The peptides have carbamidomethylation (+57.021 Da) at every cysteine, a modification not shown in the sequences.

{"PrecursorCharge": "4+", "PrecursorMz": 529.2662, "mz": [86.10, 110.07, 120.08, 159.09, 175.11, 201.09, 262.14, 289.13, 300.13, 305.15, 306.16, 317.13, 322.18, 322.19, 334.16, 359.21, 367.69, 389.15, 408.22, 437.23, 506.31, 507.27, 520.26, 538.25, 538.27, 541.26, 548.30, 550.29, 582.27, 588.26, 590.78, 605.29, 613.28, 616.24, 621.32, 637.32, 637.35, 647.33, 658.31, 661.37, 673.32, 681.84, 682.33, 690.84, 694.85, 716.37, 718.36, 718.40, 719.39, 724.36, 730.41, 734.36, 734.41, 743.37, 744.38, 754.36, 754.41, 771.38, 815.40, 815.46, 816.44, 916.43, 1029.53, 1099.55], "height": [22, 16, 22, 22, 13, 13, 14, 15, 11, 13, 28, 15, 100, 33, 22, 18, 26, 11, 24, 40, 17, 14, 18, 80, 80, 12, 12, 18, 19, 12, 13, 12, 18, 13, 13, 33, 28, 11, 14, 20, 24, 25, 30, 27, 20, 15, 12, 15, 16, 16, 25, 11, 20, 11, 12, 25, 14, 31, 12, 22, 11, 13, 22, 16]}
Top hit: WFNGQPIHAELSPVTDFR (probable)
Mods: none; Chemical formula: C98H140N26O27; Theoretical neutral mass: 2113.0381 Da; Explained intensity: 40%; Bond coverage: 7 of 17; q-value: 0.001; Protein: Splicing factor U2AF 35 kDa subunit (U2AF1, Q01081); Position in protein: 134-151; Order not shown by the fragments: W1-F2, N3-E10, T15-D16, F17-R18
What each peak is:
- 322.18: y2+
- 538.27: y4+
- 637.32: y5+
- 682.33: b12-NH3++
- 306.16: a2+
- 690.84: b12++
- 367.69: y6++
- 681.84: b12-H2O++
- 86.10: imm L/I
- 120.08: imm F
- 334.16: b2+
- 661.37: internal PIHAEL
- 582.27: b10-NH3++
- 520.26: y4-H2O+
- 110.07: imm H
- 716.37: y6-H2O+
- 590.78: b10++
- 616.24: b5-NH3+
- 647.33: b11++
- 300.13: internal NGQ

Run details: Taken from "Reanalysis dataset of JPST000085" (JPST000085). Sample origin: Homo sapiens. The sample: strain: 585A1 induced pluripotent stem cell line; material: cells. The enzyme used for digestion was trypsin. The instrument was TripleTOF 5600.